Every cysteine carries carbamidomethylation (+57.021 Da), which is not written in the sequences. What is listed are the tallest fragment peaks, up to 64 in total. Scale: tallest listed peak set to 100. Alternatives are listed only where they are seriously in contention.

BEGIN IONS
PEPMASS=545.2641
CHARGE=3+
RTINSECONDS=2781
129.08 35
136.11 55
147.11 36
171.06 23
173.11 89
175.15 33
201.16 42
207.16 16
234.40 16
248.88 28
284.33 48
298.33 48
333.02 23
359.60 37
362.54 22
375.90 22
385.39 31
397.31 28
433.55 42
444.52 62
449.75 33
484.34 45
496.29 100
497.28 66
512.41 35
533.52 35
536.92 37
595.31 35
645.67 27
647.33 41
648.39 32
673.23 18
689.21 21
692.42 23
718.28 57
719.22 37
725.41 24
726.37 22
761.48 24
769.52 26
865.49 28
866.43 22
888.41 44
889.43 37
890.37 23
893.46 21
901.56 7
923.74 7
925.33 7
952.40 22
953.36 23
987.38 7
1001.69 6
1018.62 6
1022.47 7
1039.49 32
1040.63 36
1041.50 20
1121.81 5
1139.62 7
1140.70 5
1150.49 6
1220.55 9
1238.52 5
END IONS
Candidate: PNM[Oxidation]HVSSFAYSHIK - 0.95
Mods: oxidation on M3 | Calculated mass: 1632.7719 Da | Share of listed intensity explained: 37% | Protein: Vitellogenin 5 precursor (vtg5, A0A8M1N6R0) | Taxon: Danio rerio | Cleavage: one end was not made by the enzyme
Identified fragments: [(129.08, "y1-H2O"), (136.11, "imm Y"), (147.11, "y1"), (248.88, "b4(2+)"), (298.33, "b5(2+)"), (385.39, "b7(2+)"), (397.31, "y3"), (433.55, "y7(2+)"), (484.34, "y4"), (496.29, "b4"), (595.31, "b5"), (647.33, "y5"), (718.28, "y6"), (865.49, "y7"), (952.40, "y8"), (987.38, "b9"), (1022.47, "y9-NH3"), (1039.49, "y9"), (1150.49, "b10"), (1220.55, "b11-NH3")]

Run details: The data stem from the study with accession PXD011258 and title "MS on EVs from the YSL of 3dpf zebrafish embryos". Origin (species): Danio rerio. Recorded for this sample: material: extracellular vesicles. Digested with trypsin. Note that the data were acquired on LTQ Orbitrap with HCD fragmentation. Fragment masses are of low resolution, good to about 0.5 m/z.